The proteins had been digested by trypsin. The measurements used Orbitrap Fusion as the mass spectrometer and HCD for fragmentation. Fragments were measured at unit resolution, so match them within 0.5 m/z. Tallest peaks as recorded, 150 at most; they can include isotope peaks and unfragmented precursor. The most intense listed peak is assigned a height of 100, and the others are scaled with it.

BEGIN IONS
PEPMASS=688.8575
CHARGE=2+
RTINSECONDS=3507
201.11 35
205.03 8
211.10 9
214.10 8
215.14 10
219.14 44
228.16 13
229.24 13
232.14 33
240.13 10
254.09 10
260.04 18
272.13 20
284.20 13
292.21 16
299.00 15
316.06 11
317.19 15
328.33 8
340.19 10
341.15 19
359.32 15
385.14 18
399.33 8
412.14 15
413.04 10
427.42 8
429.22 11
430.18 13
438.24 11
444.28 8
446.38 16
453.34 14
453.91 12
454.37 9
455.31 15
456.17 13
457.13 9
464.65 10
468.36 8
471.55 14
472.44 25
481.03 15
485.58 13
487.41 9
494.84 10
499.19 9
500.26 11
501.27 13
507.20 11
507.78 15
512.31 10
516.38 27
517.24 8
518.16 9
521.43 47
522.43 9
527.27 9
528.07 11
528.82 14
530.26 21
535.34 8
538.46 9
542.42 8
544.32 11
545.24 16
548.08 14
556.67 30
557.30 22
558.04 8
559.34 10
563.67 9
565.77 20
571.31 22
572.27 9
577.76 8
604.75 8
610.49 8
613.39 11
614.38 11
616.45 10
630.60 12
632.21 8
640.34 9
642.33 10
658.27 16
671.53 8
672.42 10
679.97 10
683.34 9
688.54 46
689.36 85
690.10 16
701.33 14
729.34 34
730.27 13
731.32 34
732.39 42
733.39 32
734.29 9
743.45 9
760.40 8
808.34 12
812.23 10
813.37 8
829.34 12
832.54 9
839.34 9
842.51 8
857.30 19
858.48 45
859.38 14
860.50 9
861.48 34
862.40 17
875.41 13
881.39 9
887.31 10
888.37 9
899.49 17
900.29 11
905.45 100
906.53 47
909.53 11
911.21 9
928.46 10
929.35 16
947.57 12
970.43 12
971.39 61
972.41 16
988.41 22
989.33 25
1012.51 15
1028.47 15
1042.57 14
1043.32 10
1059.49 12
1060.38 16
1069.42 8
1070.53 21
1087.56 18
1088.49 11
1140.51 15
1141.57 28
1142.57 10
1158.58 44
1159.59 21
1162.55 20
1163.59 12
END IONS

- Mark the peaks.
  219.14	y2+ +LS
947.57	y9+
260.04	b2+ +QM
317.19	b3+ +G
430.18	b4+ +L
632.21	b6+ +SD
760.40	b7+ +K
875.41	b8+ +D
988.41	b9+ +I
1087.56	b10+ +V
1158.58	b11+ +A
412.14	b4-H2O+
499.19	b5-H2O+
500.26	b5-NH3+
970.43	b9-H2O+
232.14	a2+
679.97	precursor-H2O++
1088.49	b10+ isotope
1159.59	b11+ isotope

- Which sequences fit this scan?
  QMGLSDKDIVALS (prob. 98%)